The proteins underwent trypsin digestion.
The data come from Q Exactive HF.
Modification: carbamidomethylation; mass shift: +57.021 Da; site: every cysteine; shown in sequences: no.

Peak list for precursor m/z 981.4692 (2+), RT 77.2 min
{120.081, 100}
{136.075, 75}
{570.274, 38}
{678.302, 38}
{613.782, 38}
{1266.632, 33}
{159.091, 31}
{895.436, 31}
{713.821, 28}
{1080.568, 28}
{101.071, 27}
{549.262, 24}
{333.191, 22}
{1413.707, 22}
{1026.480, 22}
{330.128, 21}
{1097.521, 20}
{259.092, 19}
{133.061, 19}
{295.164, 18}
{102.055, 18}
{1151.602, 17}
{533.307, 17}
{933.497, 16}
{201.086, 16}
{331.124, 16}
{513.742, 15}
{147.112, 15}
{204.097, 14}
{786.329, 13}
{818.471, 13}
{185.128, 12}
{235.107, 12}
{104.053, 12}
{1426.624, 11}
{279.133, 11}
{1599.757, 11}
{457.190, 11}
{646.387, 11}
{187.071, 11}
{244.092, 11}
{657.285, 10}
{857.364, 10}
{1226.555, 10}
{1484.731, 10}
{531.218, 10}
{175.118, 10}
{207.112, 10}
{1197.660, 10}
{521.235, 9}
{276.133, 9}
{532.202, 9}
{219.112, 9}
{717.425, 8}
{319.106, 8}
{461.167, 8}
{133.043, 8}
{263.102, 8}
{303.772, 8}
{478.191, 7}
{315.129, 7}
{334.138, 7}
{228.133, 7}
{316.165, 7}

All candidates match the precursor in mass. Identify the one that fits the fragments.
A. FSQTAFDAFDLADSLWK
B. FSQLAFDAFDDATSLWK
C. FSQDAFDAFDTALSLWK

Pick C, FSQDAFDAFDTALSLWK.

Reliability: 99%
Annotated peaks: Imm-F 120.081, y11 1266.632, Imm-W 159.091, y9 1080.568, Imm-Q 101.071, y2 333.191, y12 1413.707, y10 1151.602, y4 533.307, y8 933.497, internal SQD 331.124, y1 147.112, y7 818.471, internal AL 185.128, b2 235.107, y14 1599.757, y5 646.387, internal DA 187.071, internal QD 244.092, y13 1484.731, b5-H2O 531.218, a2 207.112, b5-NH3 532.202, internal AF 219.112, y6 717.425, b4-NH3 461.167, internal FD 263.102, b4 478.191, internal QDA 315.129, internal DAF 334.138, y2-NH3 316.165